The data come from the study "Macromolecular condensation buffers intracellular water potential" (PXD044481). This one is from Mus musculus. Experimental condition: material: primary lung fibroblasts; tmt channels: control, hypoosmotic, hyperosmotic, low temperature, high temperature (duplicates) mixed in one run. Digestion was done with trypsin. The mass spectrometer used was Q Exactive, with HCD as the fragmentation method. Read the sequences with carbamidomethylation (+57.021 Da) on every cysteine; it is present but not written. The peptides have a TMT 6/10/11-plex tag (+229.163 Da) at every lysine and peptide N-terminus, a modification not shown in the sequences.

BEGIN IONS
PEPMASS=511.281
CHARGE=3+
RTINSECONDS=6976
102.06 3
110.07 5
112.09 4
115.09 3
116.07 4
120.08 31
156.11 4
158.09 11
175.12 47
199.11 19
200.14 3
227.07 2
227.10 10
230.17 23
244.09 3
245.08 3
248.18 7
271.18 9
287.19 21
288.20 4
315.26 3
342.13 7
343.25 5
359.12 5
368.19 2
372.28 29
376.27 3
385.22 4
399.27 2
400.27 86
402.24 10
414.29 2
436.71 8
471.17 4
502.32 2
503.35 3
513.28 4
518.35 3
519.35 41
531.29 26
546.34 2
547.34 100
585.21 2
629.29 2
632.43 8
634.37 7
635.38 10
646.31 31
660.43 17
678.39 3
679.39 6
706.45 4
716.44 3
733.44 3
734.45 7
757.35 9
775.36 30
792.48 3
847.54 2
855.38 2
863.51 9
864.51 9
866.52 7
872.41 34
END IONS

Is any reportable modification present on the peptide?
The answer is no.

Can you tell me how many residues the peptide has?
The peptide has 11 residues.

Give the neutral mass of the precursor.
1530.821 Da, obtained as 3 × (m/z − 1.00728).

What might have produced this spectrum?
GLFLPEDENLR
ID confidence: 0.99
Not ruled out: -

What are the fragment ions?
102.06  Imm-E
112.09  Imm-R-17
120.08  Imm-F
158.09  y1-17
175.12  y1
199.11  internal-PE-28
227.07  internal-ED-18
227.10  internal-PE
230.17  cleaved tag
244.09  internal-EN
245.08  internal-ED
271.18  y2-17
287.19  b1
288.20  y2
342.13  internal-PED
359.12  internal-DEN
372.28  a2
385.22  y3-17
400.27  b2
402.24  y3
436.71  y7^2+
471.17  internal-PEDE
513.28  y4-18
519.35  a3
531.29  y4
547.34  b3
585.21  internal-PEDEN
629.29  y5-17
632.43  a4
646.31  y5
660.43  b4
757.35  y6-18
775.36  y6
855.38  y7-17
872.41  y7

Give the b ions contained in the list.
b1, b2, b3 and b4.

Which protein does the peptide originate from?
Aspartyl/asparaginyl beta-hydroxylase (Asph, Q8BSY0), residues 593 to 603.